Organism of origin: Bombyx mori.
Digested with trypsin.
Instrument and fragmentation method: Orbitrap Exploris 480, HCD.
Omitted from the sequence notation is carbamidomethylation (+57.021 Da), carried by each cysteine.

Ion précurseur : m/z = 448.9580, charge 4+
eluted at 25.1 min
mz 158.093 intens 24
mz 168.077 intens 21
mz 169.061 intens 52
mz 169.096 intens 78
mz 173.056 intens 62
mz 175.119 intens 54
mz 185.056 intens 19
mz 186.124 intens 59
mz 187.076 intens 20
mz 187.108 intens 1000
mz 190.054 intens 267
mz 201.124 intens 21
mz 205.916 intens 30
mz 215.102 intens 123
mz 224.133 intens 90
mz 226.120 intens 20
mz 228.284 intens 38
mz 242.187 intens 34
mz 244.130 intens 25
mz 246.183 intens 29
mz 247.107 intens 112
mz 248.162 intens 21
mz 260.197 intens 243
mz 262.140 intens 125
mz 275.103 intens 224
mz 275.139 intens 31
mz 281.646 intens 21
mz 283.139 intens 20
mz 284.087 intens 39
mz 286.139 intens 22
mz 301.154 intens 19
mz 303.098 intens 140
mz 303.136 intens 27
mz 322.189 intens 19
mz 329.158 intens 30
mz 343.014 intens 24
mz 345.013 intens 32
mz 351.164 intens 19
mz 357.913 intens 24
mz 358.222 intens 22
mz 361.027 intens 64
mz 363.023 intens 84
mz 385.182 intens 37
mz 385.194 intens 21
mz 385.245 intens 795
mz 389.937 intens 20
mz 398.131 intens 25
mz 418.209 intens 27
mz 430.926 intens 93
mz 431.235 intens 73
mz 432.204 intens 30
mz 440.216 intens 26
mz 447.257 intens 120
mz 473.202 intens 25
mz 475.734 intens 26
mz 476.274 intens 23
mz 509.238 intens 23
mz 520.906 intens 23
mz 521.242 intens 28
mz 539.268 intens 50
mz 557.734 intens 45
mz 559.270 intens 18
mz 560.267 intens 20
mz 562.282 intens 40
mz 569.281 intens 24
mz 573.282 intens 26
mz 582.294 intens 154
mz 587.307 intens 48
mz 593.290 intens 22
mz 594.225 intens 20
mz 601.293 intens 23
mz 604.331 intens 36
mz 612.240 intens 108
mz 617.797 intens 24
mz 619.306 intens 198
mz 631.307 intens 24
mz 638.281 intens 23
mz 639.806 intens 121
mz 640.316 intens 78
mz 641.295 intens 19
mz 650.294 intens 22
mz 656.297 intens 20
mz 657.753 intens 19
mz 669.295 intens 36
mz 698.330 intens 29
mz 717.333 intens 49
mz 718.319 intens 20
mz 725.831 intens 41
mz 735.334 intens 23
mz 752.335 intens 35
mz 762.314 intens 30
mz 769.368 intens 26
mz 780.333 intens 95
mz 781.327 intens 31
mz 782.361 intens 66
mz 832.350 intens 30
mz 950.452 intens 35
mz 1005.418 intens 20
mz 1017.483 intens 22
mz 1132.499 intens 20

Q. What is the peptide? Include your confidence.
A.
  DVQGDDGRPAYGDGKDK | very strong

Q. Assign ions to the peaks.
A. 187.108 = a2 | 215.102 = b2 | 224.133 = y4²⁺ | 244.130 = y2-H2O | 262.140 = y2 | 281.646 = y5²⁺ | 301.154 = y6-H2O²⁺ | 329.158 = internal-DGR | 447.257 = y4 | 475.734 = y9²⁺ | 562.282 = y5 | 573.282 = y11-H2O²⁺ | 582.294 = y11²⁺ | 601.293 = y6-H2O | 619.306 = y6 | 639.806 = y12²⁺ | 725.831 = y14²⁺ | 782.361 = y7 | 950.452 = y9

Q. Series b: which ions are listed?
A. b2.

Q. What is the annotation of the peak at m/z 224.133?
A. The signal at m/z 224.133 is annotated y4²⁺: the last 4 residues (GKDK), charge 2+.

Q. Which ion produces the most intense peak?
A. For m/z 187.108, the assignment is a2: the first 2 residues (DV), charge 1+, minus CO.

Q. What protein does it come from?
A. Low molecular mass lipoprotein 3 (LP3, Q00802), residues 123 to 139 (other genes whose proteins hold it: 3).